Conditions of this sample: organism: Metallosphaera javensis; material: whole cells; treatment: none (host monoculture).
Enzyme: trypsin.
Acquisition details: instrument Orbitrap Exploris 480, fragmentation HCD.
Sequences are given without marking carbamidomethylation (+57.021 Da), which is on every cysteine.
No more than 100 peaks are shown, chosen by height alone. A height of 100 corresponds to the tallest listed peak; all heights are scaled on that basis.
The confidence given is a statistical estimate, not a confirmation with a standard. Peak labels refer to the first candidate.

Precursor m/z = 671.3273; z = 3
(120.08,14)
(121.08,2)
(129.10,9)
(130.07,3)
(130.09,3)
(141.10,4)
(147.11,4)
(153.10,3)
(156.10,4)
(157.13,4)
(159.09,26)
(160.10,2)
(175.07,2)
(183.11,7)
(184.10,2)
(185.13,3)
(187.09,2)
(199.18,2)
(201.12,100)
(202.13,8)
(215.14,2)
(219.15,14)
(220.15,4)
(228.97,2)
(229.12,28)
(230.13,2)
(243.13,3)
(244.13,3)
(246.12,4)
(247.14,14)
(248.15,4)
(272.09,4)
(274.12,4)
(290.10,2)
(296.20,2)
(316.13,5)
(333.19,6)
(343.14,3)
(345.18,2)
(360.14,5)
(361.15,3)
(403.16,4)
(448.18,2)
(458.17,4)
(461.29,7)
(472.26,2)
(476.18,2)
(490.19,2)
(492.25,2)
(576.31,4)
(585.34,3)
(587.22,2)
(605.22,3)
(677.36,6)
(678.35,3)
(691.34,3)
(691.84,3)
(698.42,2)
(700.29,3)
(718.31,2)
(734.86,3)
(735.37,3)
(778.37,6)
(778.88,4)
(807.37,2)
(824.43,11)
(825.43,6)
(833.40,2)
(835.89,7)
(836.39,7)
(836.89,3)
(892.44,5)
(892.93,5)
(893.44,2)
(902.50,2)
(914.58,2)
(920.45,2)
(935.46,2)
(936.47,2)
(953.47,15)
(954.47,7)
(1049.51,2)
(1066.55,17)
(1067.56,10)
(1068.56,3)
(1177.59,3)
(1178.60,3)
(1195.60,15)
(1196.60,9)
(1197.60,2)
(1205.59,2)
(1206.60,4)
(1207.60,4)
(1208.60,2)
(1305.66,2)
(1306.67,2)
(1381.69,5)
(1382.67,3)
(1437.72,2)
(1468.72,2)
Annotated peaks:
147.11	y(1)
333.19	y(2)
461.29	y(3)
576.31	y(4)
677.36	y(5)
824.43	y(6)
953.47	y(7)
1066.55	y(8)
1195.60	y(9)
1381.69	y(10)
691.34	y(10)^2
1468.72	y(11)
734.86	y(11)^2
778.37	y(12)^2
835.89	y(13)^2
892.44	y(14)^2
229.12	b(2)
129.10	y(1)-18
130.09	y(1)-17
935.46	y(7)-18
1177.59	y(9)-18
201.12	a(2)
175.07	int. SS
215.14	int. EL-28
243.13	int. EL
244.13	int. DK
246.12	int. SW-28
272.09	int. DSS-18
274.12	int. SW
290.10	int. DSS
345.18	int. TDK
403.16	int. SWE
476.18	int. DSSW
490.19	int. SSWE
492.25	int. FTDK
120.08	imm F
159.09	imm W
121.08	imm F M+1
160.10	imm W M+1
202.13	a(2) M+1
230.13	b(2) M+1
691.84	y(10)^2 M+1
778.88	y(12)^2 M+1
825.43	y(6) M+1
836.39	y(13)^2 M+1
836.89	y(13)^2 M+2
936.47	y(7)-18 M+1
954.47	y(7) M+1
1067.56	y(8) M+1
1068.56	y(8) M+2
1178.60	y(9)-18 M+1
1196.60	y(9) M+1
1197.60	y(9) M+2
Best hit: DLIDSSWELEFTDKWK
Confidence: confident
Also possible: none found
Mods: none; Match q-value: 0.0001; Stretches of unproven order: D1-L2